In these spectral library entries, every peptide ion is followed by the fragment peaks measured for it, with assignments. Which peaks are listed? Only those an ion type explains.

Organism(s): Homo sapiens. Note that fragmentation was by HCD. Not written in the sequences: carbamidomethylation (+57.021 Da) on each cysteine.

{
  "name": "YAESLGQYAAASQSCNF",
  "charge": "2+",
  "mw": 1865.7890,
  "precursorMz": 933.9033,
  "mz_values": [280.130, 440.157, 235.106, 527.189, 749.339, 813.315, 983.439, 742.276, 364.148, 207.112, 362.110, 263.105, 433.169, 912.397, 655.252, 451.177, 955.392, 423.130, 884.355, 638.233, 894.392, 637.243],
  "intensity_values": [100, 81, 74, 64, 61, 57, 55, 55, 53, 51, 45, 36, 30, 24, 22, 22, 22, 22, 21, 21, 18, 18],
  "ion": ["y2", "y3", "b2", "y4", "b7", "y7", "b9", "y6", "b3", "a2", "internal-SCN", "y2-NH3", "b4-H2O", "b8", "y5", "b4", "y9", "y3-NH3", "y8", "y5-NH3", "b8-H2O", "y5-H2O"]
}
Confidence: 99%

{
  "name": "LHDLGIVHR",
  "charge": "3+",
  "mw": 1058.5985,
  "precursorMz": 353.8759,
  "mz_values": [312.181, 411.250, 110.073, 536.288, 175.121, 423.202, 316.183, 251.153, 581.358, 366.180, 253.096, 201.125, 206.129, 809.475, 649.380, 348.169, 156.595, 508.295, 223.158, 524.337, 694.444, 294.170, 237.137, 295.154, 473.764, 394.223, 291.181, 229.120, 286.143, 158.095],
  "intensity_values": [100, 85, 61, 58, 47, 40, 35, 34, 33, 32, 26, 25, 17, 16, 15, 9, 9, 9, 7, 7, 7, 6, 6, 6, 5, 5, 4, 4, 4, 3],
  "ion": ["y2", "y3", "imm H", "b5", "y1", "internal-HDLG", "b6-H2O++", "b2", "y5", "b3", "internal-HD", "internal-DL-CO", "y3++", "y7", "b6", "b3-H2O", "y2++", "a5", "a2", "y4", "y6", "y2-H2O", "internal-VH", "y2-NH3", "y8++", "y3-NH3", "y5++", "internal-DL", "internal-DLG", "y1-NH3"]
}
Confidence: 99%

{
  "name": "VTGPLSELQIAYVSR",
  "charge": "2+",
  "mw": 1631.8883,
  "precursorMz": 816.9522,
  "mz_values": [1165.623, 949.548, 595.321, 836.462, 708.405, 1078.588, 524.283, 183.149, 175.119, 268.166, 361.220, 155.082, 262.151, 136.076, 173.129, 157.134, 1278.697, 127.087, 256.130, 185.128, 211.144, 201.124, 183.113, 369.216, 245.125, 1433.782, 235.109, 1432.780, 819.441, 1375.765, 242.150, 688.383, 1148.608, 280.166, 298.177, 1147.607, 668.360, 258.145, 238.119, 240.135],
  "intensity_values": [100, 86, 78, 72, 68, 68, 49, 35, 35, 27, 25, 25, 25, 21, 20, 19, 18, 17, 16, 16, 15, 14, 13, 12, 10, 10, 10, 10, 10, 9, 9, 9, 9, 9, 9, 9, 8, 8, 7, 7],
  "ion": ["y10", "y8", "y5", "y7", "y6", "y9", "y4", "internal-PL-CO", "y1", "internal-GPL", "y3", "internal-GP", "y2", "imm Y", "a2", "internal-IA-CO", "y11", "internal-GP-CO", "internal-TGP", "internal-IA", "internal-PL", "b2", "b2-H2O", "internal-TGPL", "y2-NH3", "y13 iso1", "internal-AY", "y13", "y7-NH3", "y12", "internal-LQ", "y12++", "y10-H2O iso1", "internal-PLS-H2O", "internal-PLS", "y10-H2O", "internal-PLSELQ", "b3", "internal-TGP-H2O", "b3-H2O"]
}
Confidence: 99%